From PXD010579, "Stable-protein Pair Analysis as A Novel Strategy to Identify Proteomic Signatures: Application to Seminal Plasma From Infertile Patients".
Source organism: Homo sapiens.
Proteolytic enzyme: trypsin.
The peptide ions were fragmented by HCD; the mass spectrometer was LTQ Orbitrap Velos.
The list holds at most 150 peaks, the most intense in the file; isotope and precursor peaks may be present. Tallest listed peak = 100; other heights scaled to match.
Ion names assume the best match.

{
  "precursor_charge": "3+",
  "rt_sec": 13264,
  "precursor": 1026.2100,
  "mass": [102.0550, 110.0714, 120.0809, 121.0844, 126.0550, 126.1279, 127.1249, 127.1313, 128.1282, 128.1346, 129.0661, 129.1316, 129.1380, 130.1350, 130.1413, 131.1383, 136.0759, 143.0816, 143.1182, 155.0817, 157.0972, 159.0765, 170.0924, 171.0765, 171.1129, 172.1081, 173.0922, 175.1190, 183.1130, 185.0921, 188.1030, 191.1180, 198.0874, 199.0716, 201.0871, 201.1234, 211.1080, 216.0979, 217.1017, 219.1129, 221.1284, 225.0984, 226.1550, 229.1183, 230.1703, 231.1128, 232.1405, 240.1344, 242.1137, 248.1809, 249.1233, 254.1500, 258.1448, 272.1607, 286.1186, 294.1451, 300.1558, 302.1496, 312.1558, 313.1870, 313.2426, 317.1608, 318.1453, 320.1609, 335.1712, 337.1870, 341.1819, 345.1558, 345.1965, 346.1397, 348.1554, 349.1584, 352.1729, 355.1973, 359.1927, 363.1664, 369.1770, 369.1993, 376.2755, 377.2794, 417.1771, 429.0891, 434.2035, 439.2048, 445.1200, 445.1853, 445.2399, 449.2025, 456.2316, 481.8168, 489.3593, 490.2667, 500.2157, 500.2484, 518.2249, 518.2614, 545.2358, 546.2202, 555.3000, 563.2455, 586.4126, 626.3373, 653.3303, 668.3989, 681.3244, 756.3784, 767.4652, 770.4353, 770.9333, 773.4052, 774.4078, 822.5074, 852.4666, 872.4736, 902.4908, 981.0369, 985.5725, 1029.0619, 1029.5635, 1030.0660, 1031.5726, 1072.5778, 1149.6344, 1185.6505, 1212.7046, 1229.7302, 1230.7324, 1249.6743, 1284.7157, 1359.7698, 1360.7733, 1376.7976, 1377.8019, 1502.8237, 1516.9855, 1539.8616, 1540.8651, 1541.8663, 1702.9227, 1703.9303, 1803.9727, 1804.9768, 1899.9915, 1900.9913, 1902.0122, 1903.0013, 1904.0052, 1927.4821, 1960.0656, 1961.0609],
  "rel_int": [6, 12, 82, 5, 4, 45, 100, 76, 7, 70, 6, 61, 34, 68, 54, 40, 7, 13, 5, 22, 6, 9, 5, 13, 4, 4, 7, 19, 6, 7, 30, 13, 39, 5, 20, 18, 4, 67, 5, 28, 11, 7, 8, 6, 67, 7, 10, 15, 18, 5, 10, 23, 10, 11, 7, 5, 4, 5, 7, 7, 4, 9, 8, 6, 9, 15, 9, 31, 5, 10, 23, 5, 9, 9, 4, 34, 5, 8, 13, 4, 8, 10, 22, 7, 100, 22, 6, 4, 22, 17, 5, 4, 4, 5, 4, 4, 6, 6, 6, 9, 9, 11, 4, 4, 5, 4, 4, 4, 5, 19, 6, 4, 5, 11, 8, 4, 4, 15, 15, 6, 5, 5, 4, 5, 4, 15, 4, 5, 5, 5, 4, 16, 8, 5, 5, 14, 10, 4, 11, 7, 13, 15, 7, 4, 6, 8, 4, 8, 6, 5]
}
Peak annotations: 127.12 tag reporter, 120.08 immonium F, 127.13 tag reporter, 128.13 tag reporter, 130.14 tag reporter, 216.10 b2, 230.17 cleaved tag, 129.13 tag reporter, 130.14 tag reporter, 126.13 tag reporter, 131.14 tag reporter, 198.09 b2-H2O, 129.14 tag reporter, 363.17 b3, 345.16 b3-H2O, 188.10 a2, 219.11 internal-FA, 254.15 internal-PGV, 348.16 internal-FAE, 456.23 y4, 434.20 b4, 155.08 internal-PG, 201.09 internal-AE, 773.41 y7, 175.12 y1, 242.11 internal-SPG, 201.12 internal-VT, 1376.80 y10, 1029.56 y16(2+) M+1, 1229.73 y9, 1029.06 y16(2+), 1804.98 y13 M+1, 240.13 internal-VTG-H2O, 1539.86 y11, 1803.97 y13, 191.12 internal-FA-CO, 110.07 immonium H, 872.47 y8, 221.13 internal-TF-CO, 1702.92 y12, 626.34 y6, 272.16 internal-TGL, 258.14 internal-VTG, 1540.87 y11 M+1, 232.14 y2, 249.12 internal-TF, 346.14 b3-NH3, 341.18 internal-SPGV, 335.17 a3, 563.25 b5, 352.17 y3-NH3, 355.20 internal-GLSP, 159.08 internal-TG, 369.20 y3, 902.49 y13(2+), 417.18 b4-NH3, 1377.80 y10 M+1, 225.10 internal-SH, 173.09 internal-AE-CO, 185.09 internal-SP, 1703.93 y12 M+1, 136.08 immonium Y, 439.20 y4-NH3, 231.11 internal-TF-H2O, 128.13 tag reporter, 1030.07 y16(2+) M+2, 1960.07 y15, 320.16 internal-TFA, 157.10 internal-GV, 545.24 b5-H2O, 555.30 y5, 774.41 y7 M+1, 183.11 internal-VT-H2O, 546.22 b5-NH3, 229.12 internal-EV, 102.06 immonium E, 1961.06 y15 M+1, 199.07 b2-NH3, 1072.58 y17(2+), 121.08 immonium F M+1, 349.16 internal-FAE M+1, 1359.77 y10-NH3, 302.15 internal-TFA-H2O, 143.12 internal-GL-CO, 770.93 y11(2+) M+1, 681.32 internal-PGVTYY, 217.10 b2 M+1, 1230.73 y9 M+1, 300.16 internal-AEV, 449.20 internal-TFAE, 359.19 internal-TGLS, 767.47 internal-YFK[+229.1629]V, 756.38 y7-NH3, 1541.87 y11 M+2, 171.11 internal-GL, 770.44 y11(2+), 518.26 internal-PGVTY, 211.11 internal-EV-H2O, 1212.70 y9-NH3, 1360.77 y10-NH3 M+1, 668.40 internal-YFK[+229.1629]
Candidate peptides:
1) NTFAEVTGLSPGVTYYFK[+229.1629]VFAVSHGR (99%)
Elemental formula: C141[13C]4H215N34[15N]O39 | Calculated monoisotopic mass: 3075.6021 Da | Explained intensity: 80% | Bonds covered: 20 of 25 | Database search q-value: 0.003 | Source protein: Fibronectin (FN1, P02751) | Species: Homo sapiens | Measured neutral mass: 3075.608 Da | Order taken from the database: N1-T2, V6-L9, G12-V13